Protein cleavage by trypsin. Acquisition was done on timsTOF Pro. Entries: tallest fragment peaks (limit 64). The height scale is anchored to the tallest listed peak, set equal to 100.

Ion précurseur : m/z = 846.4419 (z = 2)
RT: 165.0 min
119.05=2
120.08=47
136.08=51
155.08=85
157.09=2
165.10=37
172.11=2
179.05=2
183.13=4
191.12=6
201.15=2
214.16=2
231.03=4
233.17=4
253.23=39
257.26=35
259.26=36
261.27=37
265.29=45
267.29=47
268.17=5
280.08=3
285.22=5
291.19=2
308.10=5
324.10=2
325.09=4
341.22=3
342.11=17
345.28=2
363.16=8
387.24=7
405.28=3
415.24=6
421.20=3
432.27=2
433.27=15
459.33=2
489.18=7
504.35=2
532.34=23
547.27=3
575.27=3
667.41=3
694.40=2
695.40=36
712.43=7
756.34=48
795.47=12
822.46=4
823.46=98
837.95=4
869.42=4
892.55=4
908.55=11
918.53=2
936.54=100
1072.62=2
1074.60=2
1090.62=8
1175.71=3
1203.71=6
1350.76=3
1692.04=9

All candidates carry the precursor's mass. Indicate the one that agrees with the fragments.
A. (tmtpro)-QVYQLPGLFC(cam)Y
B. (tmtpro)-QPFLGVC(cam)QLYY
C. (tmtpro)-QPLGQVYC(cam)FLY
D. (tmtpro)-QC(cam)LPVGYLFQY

Option A: (tmtpro)-QVYQLPGLFC(cam)Y. Match counts for b and y ions: 12 for A, 1 for B, 2 for C and 1 for D.

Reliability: 99%
Peaks accounted for: 342.11 = y2 | 489.18 = y3 | 756.34 = y6 | 869.42 = y7 | 433.27 = b1 | 532.34 = b2 | 695.40 = b3 | 823.46 = b4 | 936.54 = b5 | 1090.62 = b7 | 1203.71 = b8 | 1350.76 = b9 | 324.10 = y2-H2O | 918.53 = b5-H2O | 405.28 = a1 | 504.35 = a2 | 667.41 = a3 | 795.47 = a4 | 908.55 = a5 | 1175.71 = a8 | 155.08 = int. PG | 268.17 = int. LPG | 308.10 = int. FC(cam) | 415.24 = int. PGLF | 120.08 = imm(F) | 136.08 = imm(Y)